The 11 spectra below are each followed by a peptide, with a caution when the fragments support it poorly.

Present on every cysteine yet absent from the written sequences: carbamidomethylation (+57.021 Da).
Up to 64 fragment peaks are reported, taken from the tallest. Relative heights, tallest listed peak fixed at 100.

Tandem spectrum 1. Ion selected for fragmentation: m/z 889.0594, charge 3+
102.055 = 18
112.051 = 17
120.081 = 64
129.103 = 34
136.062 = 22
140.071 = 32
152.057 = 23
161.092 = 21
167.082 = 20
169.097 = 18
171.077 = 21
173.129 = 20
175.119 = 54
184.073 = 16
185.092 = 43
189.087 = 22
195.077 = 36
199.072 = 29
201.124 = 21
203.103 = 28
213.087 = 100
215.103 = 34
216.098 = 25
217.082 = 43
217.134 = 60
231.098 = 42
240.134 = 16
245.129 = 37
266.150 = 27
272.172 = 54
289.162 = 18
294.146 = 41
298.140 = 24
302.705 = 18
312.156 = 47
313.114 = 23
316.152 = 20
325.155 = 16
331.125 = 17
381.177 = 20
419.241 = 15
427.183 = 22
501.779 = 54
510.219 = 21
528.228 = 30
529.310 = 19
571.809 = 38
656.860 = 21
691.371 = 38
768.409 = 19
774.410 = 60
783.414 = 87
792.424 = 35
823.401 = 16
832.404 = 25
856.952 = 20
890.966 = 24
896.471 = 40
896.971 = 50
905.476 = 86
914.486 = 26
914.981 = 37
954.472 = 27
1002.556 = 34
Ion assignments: a1 = 102.055 | imm F = 120.081 | y1 = 175.119 | a2 = 203.103 | b2-H2O = 213.087 | b2 = 231.098 | y2 = 272.172 | internal TVD-H2O = 298.140 | b3-H2O = 312.156 | internal DTN-H2O = 313.114 | internal TVD = 316.152 | internal DTN = 331.125 | y3 = 419.241 | b4-H2O = 427.183 | y9 2+ = 501.779 | b5-H2O = 528.228 | y11-H3PO4 2+ = 571.809 | y13-H3PO4 2+ = 656.860 | y16-H3PO4 2+ = 832.404 | y18-H3PO4 2+ = 954.472 | y9 = 1002.556
Match: ETVDTNPFPS[Phospho]SAVAS[Phospho]PTTAGRFPR
Est. probability: 40%
Other contenders: ETVDTNPFPSS[Phospho]AVAS[Phospho]PTTAGRFPR - 30%; ETVDT[Phospho]NPFPSSAVAS[Phospho]PTTAGRFPR - 20%
Same sequence; the site is what is uncertain.

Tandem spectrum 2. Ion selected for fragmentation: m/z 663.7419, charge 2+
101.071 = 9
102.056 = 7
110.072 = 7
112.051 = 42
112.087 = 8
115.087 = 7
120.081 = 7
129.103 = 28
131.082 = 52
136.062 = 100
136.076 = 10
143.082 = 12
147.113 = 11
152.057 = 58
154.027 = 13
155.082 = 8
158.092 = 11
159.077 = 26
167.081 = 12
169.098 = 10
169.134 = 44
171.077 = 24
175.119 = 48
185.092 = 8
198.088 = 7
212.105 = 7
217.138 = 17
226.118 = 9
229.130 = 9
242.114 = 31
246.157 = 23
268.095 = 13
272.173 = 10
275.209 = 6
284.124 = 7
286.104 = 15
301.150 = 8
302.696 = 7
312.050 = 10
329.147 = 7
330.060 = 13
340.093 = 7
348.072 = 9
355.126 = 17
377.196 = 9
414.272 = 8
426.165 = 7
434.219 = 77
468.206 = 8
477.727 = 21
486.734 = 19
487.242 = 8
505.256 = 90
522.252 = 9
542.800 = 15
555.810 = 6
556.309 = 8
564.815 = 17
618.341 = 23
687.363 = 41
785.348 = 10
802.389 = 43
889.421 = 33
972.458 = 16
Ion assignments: imm R-NH3 = 112.087 | a2 = 131.082 | y1-NH3 = 158.092 | b2 = 159.077 | y1 = 175.119 | y2-NH3 = 229.130 | b3-H3PO4 = 242.114 | y2 = 246.157 | b4-H3PO4 = 329.147 | b3 = 340.093 | y3 = 377.196 | y4 = 434.219 | y5 = 505.256 | y6 = 618.341 | y7-H3PO4 = 687.363 | y8-H3PO4 = 802.389 | y9-H3PO4 = 889.421
Match: SAT[Phospho]SDS[Phospho]LAGMAR
Est. probability: 85%
Other contenders: S[Phospho]ATSDS[Phospho]LAGMAR - 10%
Same sequence; the site is what is uncertain.

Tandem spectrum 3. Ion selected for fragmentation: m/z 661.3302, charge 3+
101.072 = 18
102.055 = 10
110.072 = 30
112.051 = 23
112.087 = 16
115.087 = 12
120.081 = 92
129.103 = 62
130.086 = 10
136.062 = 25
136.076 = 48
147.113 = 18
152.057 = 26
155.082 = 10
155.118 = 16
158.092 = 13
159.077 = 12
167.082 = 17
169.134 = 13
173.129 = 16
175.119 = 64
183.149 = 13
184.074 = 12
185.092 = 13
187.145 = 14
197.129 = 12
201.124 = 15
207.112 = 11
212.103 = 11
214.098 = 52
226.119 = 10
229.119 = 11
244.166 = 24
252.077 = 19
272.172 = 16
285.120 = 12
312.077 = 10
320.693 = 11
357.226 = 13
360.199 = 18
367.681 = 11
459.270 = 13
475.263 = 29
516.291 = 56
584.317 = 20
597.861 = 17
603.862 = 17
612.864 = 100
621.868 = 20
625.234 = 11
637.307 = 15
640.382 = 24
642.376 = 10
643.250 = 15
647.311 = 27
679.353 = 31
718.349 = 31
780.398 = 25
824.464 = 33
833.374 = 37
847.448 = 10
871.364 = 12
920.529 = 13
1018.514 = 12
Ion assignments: imm R-NH3 = 112.087 | y1-NH3 = 158.092 | y1 = 175.119 | y4 = 475.263 | b5 = 637.307 | y6 = 647.311 | y7 = 718.349 | y8 = 833.374 | b10-H2O = 1018.514
Match: LRVS[Phospho]TIGGATIDAGDSNVR
Est. probability: 60%
Other contenders: LRVST[Phospho]IGGATIDAGDSNVR - 30%
Same sequence; the site is what is uncertain.

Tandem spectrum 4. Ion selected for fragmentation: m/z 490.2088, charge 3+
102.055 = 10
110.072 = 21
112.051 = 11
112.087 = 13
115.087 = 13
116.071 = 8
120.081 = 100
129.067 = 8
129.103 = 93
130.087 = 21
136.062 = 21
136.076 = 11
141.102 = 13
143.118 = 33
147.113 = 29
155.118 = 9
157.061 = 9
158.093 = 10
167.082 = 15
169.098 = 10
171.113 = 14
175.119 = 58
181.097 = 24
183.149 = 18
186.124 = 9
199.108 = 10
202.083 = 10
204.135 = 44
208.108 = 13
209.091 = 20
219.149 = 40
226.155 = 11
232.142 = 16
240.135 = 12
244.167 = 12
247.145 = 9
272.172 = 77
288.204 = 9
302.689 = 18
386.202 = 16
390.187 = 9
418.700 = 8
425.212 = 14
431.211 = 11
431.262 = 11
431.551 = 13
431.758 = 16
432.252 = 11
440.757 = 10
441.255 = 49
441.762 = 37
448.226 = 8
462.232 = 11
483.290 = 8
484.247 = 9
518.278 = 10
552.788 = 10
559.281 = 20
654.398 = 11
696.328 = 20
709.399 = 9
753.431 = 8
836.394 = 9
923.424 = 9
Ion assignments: imm E = 102.055 | imm H = 110.072 | imm F = 120.081 | y1-H2O = 129.103 | y1-NH3 = 130.087 | y1 = 147.113 | a2 = 219.149 | b2 = 247.145 | y7-H3PO4 2+ = 390.187 | y8-H3PO4 2+ = 418.700 | b4 = 448.226 | y4 = 484.247 | y6 = 696.328 | y8-H3PO4 = 836.394 | y9-H3PO4 = 923.424
Match: VFNSSGT[Phospho]PDAHEK
Est. probability: 98%

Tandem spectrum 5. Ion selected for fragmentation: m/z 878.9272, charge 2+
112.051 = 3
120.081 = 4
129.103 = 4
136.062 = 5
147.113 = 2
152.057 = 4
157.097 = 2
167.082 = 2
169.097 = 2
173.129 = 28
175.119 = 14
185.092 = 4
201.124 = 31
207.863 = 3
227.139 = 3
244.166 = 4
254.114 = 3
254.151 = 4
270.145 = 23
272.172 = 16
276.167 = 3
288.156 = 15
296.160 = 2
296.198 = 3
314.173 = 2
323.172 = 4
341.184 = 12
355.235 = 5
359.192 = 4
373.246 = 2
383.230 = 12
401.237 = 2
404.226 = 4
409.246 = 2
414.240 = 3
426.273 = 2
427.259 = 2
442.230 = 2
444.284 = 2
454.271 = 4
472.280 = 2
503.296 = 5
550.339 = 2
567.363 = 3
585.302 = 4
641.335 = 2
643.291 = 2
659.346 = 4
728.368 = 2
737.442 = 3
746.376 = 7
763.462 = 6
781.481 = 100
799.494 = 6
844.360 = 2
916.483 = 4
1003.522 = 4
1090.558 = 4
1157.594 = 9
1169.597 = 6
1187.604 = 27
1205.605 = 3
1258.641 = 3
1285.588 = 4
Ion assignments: internal PS-CO = 157.097 | internal PS-H2O = 167.082 | internal AP = 169.097 | a2 = 173.129 | y1 = 175.119 | internal PS = 185.092 | b2 = 201.124 | b3-H2O = 270.145 | y2 = 276.167 | b3 = 288.156 | a4 = 373.246 | b4-H2O = 383.230 | b4 = 401.237 | y3 = 404.226 | internal PSSGL = 442.230 | a5 = 444.284 | b5-H2O = 454.271 | b5 = 472.280 | y4 = 503.296 | y12 2+ = 643.291 | y6-H3PO4 = 659.346 | y7-H3PO4 = 746.376 | y7 = 844.360 | y9-H3PO4 = 916.483 | y10-H3PO4 = 1003.522 | y11-H3PO4 = 1090.558 | y12-H3PO4 = 1187.604 | y13-H3PO4 = 1258.641 | y12 = 1285.588
Match: SISLAPSSGLSSS[Phospho]VQTR
Est. probability: 45%
Other contenders: SISLAPSSGLSS[Phospho]SVQTR - 35%; SISLAPSSGLS[Phospho]SSVQTR - 15%
Same sequence; the site is what is uncertain.

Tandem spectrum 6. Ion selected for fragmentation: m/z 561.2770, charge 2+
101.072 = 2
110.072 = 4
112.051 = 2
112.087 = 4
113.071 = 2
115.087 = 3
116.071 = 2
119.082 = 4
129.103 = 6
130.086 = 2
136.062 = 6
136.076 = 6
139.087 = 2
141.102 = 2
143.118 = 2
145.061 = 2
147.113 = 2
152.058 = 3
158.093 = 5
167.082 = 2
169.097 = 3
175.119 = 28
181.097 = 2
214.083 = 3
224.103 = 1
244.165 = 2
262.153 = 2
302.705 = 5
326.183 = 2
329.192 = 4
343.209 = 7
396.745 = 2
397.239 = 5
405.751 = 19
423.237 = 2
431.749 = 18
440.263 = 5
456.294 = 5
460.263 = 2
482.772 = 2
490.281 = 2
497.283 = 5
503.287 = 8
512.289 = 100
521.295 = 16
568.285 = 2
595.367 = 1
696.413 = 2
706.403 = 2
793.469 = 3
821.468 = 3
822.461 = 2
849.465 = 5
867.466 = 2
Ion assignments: imm R-NH3 = 112.087 | internal PA-CO = 141.102 | b2 = 145.061 | y1-NH3 = 158.093 | internal PA = 169.097 | y1 = 175.119 | b3-H3PO4 = 214.083 | y3-NH3 = 326.183 | y3 = 343.209 | y7-H2O 2+ = 396.745 | y7-NH3 2+ = 397.239 | y7 2+ = 405.751 | y8-H3PO4 2+ = 440.263 | y4 = 456.294 | precursor-H3PO4 2+ = 512.289 | b6-H3PO4 = 568.285 | y5-NH3 = 595.367 | y6-NH3 = 696.413 | y7-NH3 = 793.469 | b9-H3PO4 = 849.465
Match: SGS[Phospho]PTRLPAR
Est. probability: 99%

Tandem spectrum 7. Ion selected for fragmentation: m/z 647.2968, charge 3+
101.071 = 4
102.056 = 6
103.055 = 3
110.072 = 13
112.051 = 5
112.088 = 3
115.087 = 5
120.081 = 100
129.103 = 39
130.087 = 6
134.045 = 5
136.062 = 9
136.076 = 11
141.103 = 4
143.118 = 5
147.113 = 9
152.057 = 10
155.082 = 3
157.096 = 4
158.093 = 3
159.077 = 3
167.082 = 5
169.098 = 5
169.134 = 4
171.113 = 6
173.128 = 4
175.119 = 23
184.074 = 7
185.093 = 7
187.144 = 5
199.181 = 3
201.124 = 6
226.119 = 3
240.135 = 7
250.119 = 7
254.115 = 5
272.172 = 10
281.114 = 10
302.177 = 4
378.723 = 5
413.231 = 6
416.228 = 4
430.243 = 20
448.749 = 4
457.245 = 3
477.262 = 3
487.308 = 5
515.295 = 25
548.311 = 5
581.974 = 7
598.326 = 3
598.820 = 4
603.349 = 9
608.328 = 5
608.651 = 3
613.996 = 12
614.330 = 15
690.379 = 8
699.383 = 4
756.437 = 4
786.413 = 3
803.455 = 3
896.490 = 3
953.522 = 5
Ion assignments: imm H = 110.072 | y1-H2O = 129.103 | y1-NH3 = 130.087 | a2 = 143.118 | y1 = 147.113 | b2 = 171.113 | b3-H2O = 240.135 | y6 2+ = 302.177 | y6 = 603.349 | y7 = 690.379
Match: LGSSHSNADS[Phospho]TLSPSSGKK
Est. probability: 25%
Other contenders: LGS[Phospho]SHSNADSTLSPSSGKK - 25%; LGSSHS[Phospho]NADSTLSPSSGKK - 15%; LGSSHSNADST[Phospho]LSPSSGKK - 15%
Same sequence; the site is what is uncertain.

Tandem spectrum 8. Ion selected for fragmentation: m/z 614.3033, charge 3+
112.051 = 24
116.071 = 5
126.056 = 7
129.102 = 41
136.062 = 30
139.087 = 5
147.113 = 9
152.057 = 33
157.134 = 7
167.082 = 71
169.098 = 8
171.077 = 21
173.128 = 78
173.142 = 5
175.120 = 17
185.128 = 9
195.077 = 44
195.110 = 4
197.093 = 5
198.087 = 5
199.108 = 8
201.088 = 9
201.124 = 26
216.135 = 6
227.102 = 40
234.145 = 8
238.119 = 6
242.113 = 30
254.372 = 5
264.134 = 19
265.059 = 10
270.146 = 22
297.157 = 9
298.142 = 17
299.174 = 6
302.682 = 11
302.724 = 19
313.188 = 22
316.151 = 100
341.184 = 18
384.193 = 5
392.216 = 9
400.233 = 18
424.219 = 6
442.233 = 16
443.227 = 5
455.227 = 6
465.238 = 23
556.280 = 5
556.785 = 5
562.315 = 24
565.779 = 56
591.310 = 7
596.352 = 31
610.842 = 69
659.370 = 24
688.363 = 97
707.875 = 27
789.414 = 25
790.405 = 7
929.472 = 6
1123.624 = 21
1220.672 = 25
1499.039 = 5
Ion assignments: b2-H3PO4 = 171.077 | y1 = 175.120 | b3-H3PO4 = 242.113 | internal TAP = 270.146 | internal SKP = 313.188 | y3 = 400.233 | y11 2+ = 562.315 | y5 = 596.352 | y12 2+ = 610.842 | y13 2+ = 659.370 | y11 = 1123.624 | y12 = 1220.672
Match: S[Phospho]TAPSPPPSAGSKPVPQR
Est. probability: 45%
Other contenders: ST[Phospho]APSPPPSAGSKPVPQR - 30%; STAPS[Phospho]PPPSAGSKPVPQR - 15%
Same sequence; the site is what is uncertain.

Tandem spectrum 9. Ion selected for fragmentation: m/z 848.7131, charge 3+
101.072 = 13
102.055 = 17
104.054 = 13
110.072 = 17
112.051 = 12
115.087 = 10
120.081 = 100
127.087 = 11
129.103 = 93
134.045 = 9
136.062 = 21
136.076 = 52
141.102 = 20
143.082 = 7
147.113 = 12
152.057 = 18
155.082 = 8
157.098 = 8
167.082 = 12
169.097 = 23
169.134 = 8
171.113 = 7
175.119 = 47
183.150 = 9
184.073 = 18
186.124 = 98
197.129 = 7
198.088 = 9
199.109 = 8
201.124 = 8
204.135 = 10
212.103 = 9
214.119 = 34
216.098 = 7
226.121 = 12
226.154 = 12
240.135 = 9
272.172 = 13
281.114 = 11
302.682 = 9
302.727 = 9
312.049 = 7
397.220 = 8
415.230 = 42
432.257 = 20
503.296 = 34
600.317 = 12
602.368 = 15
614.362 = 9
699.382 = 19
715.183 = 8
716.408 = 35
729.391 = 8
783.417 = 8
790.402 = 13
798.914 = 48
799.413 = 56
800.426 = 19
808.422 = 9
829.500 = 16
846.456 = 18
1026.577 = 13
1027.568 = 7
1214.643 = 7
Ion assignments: imm M = 104.054 | imm H = 110.072 | imm F = 120.081 | internal VA = 171.113 | y1 = 175.119 | a2 = 186.124 | internal AGS-H2O = 198.088 | internal SI = 201.124 | b2 = 214.119 | internal AGS = 216.098 | y4-NH3 = 415.230 | y4 = 432.257 | y5 = 503.296 | y6 = 602.368 | y7-NH3 = 699.382 | y7 = 716.408 | y8 = 829.500 | y11-H3PO4 = 1026.577 | y13-H3PO4 = 1214.643
Match: NVFSSNHGGNSMSTGS[Phospho]ALNVAGSIR
Est. probability: 65%
Other contenders: NVFSSNHGGNSMS[Phospho]TGSALNVAGSIR - 5%
Same sequence; the site is what is uncertain.

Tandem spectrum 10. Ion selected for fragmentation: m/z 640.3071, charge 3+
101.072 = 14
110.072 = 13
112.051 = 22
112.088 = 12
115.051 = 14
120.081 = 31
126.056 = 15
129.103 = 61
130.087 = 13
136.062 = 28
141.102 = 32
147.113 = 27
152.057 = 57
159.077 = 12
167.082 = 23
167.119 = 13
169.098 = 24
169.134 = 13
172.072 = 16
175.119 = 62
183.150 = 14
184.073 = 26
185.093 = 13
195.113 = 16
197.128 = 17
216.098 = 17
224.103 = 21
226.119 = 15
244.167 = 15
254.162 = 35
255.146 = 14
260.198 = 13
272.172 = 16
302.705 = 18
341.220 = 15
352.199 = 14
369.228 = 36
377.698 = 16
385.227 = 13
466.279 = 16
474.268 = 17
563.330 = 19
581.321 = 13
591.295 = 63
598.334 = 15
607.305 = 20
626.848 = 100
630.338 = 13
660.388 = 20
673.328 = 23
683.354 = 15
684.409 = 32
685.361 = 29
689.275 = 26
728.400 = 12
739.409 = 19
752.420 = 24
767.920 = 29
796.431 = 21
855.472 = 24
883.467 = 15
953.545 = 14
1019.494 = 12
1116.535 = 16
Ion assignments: imm R-NH3 = 112.088 | b2 = 115.051 | b3 = 172.072 | y1 = 175.119 | y6 2+ = 385.227 | y11 2+ = 598.334 | precursor-H3PO4 3+ = 607.305 | y12 2+ = 626.848 | y15-H3PO4 2+ = 739.409 | y6-NH3 = 752.420 | y16-H3PO4 2+ = 767.920 | y17-H3PO4 2+ = 796.431 | y8 = 953.545
Match: GGGGGGGS[Phospho]VGGANALPLNNRR isolated at M+1
Est. probability: 90%

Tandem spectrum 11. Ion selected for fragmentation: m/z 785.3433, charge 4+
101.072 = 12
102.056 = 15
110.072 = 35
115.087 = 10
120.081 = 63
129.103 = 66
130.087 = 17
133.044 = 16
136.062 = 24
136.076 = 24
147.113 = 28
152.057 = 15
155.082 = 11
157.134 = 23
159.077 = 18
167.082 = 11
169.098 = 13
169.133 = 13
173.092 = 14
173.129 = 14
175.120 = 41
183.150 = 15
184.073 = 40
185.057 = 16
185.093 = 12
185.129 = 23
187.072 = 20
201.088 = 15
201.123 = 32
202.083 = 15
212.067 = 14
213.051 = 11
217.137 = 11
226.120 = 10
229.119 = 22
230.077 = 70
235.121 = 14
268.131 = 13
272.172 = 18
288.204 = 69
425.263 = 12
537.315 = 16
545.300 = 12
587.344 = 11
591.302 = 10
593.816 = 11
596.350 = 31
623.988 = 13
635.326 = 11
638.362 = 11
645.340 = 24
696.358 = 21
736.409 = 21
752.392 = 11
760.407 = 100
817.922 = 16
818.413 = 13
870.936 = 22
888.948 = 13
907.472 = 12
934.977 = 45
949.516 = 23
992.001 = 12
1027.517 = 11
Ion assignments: imm E = 102.056 | imm H = 110.072 | imm F = 120.081 | y1-H2O = 129.103 | y1-NH3 = 130.087 | imm Y = 136.076 | y1 = 147.113 | a2 = 202.083 | b2-H2O = 212.067 | b2-NH3 = 213.051 | b2 = 230.077 | y15 3+ = 591.302 | y13 2+ = 760.407 | y14 2+ = 817.922 | y16 2+ = 934.977 | y17 2+ = 992.001 | y18 2+ = 1027.517
Match: DNAGS[Phospho]GGEDTTANPHDPSTSSRPYRPPFK
Est. probability: 60%
Other contenders: DNAGSGGEDT[Phospho]TANPHDPSTSSRPYRPPFK - 15%; DNAGSGGEDTT[Phospho]ANPHDPSTSSRPYRPPFK - 15%
Same sequence; the site is what is uncertain.

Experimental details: Organism(s): Neurospora crassa. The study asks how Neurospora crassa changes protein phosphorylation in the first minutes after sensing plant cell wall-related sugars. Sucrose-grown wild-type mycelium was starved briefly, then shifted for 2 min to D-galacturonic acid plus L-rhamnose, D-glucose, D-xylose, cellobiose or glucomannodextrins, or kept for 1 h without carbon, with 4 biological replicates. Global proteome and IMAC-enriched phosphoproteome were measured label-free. Protease for the digest: trypsin. Data were collected on Q Exactive.